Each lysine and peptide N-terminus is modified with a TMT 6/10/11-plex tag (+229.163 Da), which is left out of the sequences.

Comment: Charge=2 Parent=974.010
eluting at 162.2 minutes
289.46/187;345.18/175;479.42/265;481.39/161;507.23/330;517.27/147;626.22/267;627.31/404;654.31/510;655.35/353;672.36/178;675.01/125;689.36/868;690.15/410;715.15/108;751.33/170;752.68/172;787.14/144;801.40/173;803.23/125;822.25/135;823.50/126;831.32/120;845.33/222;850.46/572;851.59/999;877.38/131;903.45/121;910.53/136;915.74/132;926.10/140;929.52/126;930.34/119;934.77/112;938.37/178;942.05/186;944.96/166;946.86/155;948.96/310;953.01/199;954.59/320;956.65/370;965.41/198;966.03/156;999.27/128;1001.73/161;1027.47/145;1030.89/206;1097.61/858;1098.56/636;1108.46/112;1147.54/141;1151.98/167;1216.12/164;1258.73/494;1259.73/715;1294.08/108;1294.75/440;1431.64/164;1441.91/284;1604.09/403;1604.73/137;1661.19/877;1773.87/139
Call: GGYFPVPPVDSAQDIR
Posterior probability: 99%
Formula: C86[13C]4H136N21[15N]O26 | Share of listed intensity explained: 32% | Cleavages seen: 7 of 15 | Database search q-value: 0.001
Peak identities:
- 689.36: y6
- 903.45: y8
- 1097.61: y10
- 1604.09: y14
- 507.23: b3
- 654.31: b4
- 751.33: b5
- 850.46: b6
- 1258.73: b10
- 672.36: y6-NH3
- 929.52: b7-H2O
- 479.42: a3
- 1098.56: y10 M+1

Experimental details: The enzyme used for digestion was trypsin. Measured on Orbitrap Fusion Lumos (CID). Fragment masses are of low resolution, good to about 0.5 m/z.